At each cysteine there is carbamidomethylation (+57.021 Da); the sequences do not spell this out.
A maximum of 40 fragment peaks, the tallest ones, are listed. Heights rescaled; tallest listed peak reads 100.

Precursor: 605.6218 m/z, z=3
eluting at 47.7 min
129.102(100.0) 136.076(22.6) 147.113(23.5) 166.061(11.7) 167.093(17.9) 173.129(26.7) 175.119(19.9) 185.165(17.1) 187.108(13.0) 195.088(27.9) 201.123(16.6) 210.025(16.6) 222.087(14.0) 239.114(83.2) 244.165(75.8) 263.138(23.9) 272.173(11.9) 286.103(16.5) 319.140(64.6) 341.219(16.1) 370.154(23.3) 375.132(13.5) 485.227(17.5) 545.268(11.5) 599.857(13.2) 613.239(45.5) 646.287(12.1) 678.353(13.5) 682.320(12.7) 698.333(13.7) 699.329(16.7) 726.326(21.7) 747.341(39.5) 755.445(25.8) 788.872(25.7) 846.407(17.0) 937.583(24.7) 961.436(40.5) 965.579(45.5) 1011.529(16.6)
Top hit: THMQDLKDVTNNVHY
Certainty: almost certain, 99%
Mods: none
Calculated monoisotopic mass: 1813.8417 Da
Mass error: +1.0 ppm
Explained intensity: 48%
Species: Homo sapiens
Observed mass: 1813.844 Da
Residues whose order the peaks leave open: T1-H2, Q4-D5, H14-Y15
What each peak is:
129.102(100.0)[none] 136.076(22.6)[immonium Y] 147.113(23.5)[none] 166.061(11.7)[none] 167.093(17.9)[none] 173.129(26.7)[VT-CO internal] 175.119(19.9)[none] 185.165(17.1)[none] 187.108(13.0)[none] 195.088(27.9)[none] 201.123(16.6)[VT internal] 210.025(16.6)[none] 222.087(14.0)[none] 239.114(83.2)[b2] 244.165(75.8)[none] 263.138(23.9)[none] 272.173(11.9)[none] 286.103(16.5)[none] 319.140(64.6)[y2] 341.219(16.1)[none] 370.154(23.3)[b3] 375.132(13.5)[MQD internal] 485.227(17.5)[b8^2+] 545.268(11.5)[y9^2+] 599.857(13.2)[none] 613.239(45.5)[b5] 646.287(12.1)[y5] 678.353(13.5)[none] 682.320(12.7)[none] 698.333(13.7)[a6] 699.329(16.7)[b12^2+] 726.326(21.7)[b6] 747.341(39.5)[y6] 755.445(25.8)[none] 788.872(25.7)[y13^2+] 846.407(17.0)[y7] 937.583(24.7)[none] 961.436(40.5)[y8] 965.579(45.5)[none] 1011.529(16.6)[none]

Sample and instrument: Organism(s): Homo sapiens. Sample details: material: lung tissue; clinical group: lung adenocarcinoma tumor; method: nanoLC-MS/MS, Q Exactive Plus, data-dependent, label-free. Tandem mass spectra were obtained by HCD.